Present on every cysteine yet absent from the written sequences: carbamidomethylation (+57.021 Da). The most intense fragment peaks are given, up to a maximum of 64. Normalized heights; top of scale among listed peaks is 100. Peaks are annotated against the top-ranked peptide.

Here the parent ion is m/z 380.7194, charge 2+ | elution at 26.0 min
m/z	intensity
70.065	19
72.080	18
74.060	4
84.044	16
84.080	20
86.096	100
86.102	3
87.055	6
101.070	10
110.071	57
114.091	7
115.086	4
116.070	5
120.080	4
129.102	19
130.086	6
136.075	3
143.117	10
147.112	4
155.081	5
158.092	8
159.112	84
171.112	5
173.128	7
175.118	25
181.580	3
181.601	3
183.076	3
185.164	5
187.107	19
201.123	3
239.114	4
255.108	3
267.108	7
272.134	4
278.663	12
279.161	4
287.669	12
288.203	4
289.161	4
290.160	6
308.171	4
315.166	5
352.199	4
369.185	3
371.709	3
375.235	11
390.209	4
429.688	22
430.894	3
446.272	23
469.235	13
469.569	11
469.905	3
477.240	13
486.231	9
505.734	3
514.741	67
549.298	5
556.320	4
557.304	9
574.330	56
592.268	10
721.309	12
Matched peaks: [(72.08, "imm(V)"), (84.04, "imm(Q-NH3)"), (86.10, "imm(L/I)"), (101.07, "imm(Q)"), (158.09, "y1-NH3"), (159.11, "a2"), (173.13, "internal-SL-CO"), (175.12, "y1"), (187.11, "b2"), (201.12, "internal-SL"), (278.66, "y5-H2O²⁺"), (287.67, "y5²⁺"), (288.20, "y2"), (315.17, "b3"), (375.24, "y3"), (446.27, "y4"), (556.32, "y5-H2O"), (557.30, "y5-NH3"), (574.33, "y5")]
Possible sequences:
- SVQASLR, 95%
Monoisotopic mass: 759.4239 Da
Mass error: +0.5 ppm
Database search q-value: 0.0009
Source protein: Sushi domain-containing protein 2 (SUSD2, Q9UGT4)
Stretches of unproven order: S1-V2
Likely also present: LGIHEDSTNR (3+, m/z 381.19): b2 171.11, y2 289.16, y3 390.21, y4 477.24, y5 592.27, y6 721.31

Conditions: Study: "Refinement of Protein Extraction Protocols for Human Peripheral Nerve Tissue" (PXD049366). Derived from Homo sapiens. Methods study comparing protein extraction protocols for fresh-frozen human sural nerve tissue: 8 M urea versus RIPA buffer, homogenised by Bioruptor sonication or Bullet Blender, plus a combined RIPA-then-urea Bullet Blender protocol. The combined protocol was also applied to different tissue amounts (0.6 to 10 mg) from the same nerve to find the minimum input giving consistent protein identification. Proteins were digested with trypsin. Instrument used: Orbitrap Eclipse. Fragmentation used: HCD.